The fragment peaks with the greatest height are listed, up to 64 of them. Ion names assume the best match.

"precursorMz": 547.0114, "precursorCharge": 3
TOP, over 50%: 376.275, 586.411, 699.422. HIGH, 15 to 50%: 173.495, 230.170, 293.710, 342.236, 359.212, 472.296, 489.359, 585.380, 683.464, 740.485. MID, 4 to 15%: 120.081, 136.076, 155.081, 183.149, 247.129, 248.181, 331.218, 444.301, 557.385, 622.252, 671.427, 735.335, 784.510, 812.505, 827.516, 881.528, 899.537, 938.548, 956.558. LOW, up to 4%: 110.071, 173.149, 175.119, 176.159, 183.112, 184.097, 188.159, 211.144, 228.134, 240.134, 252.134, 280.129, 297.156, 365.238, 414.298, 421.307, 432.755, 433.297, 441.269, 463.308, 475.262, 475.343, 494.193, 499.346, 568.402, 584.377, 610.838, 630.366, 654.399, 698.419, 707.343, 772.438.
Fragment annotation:
ion	m/z
y1 +K(tmt)	376.275
y2 +L	489.359
y3 +P	586.411
y3++	293.710
y4 +P	683.464
y4++	342.236
y5 +G	740.485
y6 +S	827.516
b1 +(tmt)-E	359.212
b2 +I	472.296
b3 +L	585.380
b4 +N	699.422
b5 +I	812.505
b6 +S	899.537
b7 +G	956.558
y3-H2O	568.402
b6-H2O	881.528
b7-H2O	938.548
a1	331.218
a2	444.301
a3	557.385
a4	671.427
a5	784.510
internal-GP	155.081
internal-PL-CO	183.149
internal-PL	211.144
internal-LN	228.134
internal-GPP	252.134
whole tag	230.170
Sequence: (tmt)-EILNISGPPLK(tmt)
P(correct): 99%
Mods: a TMT 6/10/11-plex tag on the N-terminus and a TMT 6/10/11-plex tag on K11
Calculated monoisotopic mass: 1638.0122 Da
Error: +0.1 ppm
Matched intensity: 85%
Cleavages seen: 10 of 10
Observed mass: 1638.012 Da

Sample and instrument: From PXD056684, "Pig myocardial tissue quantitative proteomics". The sample was prepared from Sus scrofa domesticus. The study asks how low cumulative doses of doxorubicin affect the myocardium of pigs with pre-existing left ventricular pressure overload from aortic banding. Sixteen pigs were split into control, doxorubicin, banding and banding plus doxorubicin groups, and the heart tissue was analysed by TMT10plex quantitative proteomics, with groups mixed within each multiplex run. Experimental condition: strain: Large White; material: myocardial tissue. Enzyme used for proteolysis: trypsin. MS2 spectra: HCD, acquired on Orbitrap Fusion.